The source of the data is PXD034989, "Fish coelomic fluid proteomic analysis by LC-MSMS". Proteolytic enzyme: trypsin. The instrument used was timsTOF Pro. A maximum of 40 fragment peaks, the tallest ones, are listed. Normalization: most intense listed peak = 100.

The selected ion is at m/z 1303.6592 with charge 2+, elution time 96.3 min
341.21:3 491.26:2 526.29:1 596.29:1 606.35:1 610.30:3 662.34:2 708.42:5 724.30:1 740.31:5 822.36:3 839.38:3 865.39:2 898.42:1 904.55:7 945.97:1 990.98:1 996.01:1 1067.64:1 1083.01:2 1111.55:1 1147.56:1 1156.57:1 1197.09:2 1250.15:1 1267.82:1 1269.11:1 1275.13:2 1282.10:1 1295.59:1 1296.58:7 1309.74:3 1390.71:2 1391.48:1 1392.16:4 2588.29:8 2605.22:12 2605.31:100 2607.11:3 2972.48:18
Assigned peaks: 708.42 is y6, 904.55 is y8, 1309.74 is y11, 740.31 is b6, 839.38 is b7
Candidates, best first: {"TFTC(+57.02)MVVSGSNLIEYPVSVLVYK": "weak"}
Precursor neutral mass: 2605.304 Da